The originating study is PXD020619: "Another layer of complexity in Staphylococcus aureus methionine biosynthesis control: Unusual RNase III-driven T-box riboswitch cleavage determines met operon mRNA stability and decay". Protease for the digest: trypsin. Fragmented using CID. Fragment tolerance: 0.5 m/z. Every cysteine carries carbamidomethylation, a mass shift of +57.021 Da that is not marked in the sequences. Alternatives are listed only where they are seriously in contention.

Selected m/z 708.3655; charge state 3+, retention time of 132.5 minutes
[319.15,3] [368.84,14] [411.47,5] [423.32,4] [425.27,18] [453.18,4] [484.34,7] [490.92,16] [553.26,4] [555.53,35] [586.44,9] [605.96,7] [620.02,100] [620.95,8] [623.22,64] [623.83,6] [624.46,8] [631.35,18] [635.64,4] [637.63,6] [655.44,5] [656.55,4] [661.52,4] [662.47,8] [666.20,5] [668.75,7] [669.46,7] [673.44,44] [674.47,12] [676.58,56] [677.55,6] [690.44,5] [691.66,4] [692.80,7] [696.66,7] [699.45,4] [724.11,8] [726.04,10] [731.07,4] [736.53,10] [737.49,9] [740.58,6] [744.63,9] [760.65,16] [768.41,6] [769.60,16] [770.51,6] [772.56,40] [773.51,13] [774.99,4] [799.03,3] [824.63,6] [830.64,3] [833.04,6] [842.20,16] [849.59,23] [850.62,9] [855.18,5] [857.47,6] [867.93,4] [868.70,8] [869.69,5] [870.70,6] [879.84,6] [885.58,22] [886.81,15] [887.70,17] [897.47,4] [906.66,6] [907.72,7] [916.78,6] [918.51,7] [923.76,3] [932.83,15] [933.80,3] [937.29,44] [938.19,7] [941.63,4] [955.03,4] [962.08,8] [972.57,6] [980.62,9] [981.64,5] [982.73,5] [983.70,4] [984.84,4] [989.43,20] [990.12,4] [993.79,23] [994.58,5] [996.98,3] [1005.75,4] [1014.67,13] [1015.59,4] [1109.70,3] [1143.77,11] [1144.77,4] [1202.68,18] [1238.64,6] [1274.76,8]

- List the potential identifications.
  HIDRDVIMEELVSYYLK
How sure: firm, 99%

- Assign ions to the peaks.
  423.32  y3
586.44  y4
673.44  y5
772.56  y6
885.58  y7
1014.67  y8
1143.77  y9
1274.76  y10
937.29  y15++
993.79  y16++
736.53  b6
368.84  b6++
849.59  b7
425.27  b7++
980.62  b8
490.92  b8++
1109.70  b9
555.53  b9++
1238.64  b10
620.02  b10++
676.58  b11++
726.04  b12++
769.60  b13++
932.83  b15++
989.43  b16++
655.44  y5-H2O
760.65  b13-H2O++
842.20  b14-H2O++
674.47  y5 isotope
773.51  y6 isotope
850.62  b7 isotope
981.64  b8 isotope
1015.59  y8 isotope
1144.77  y9 isotope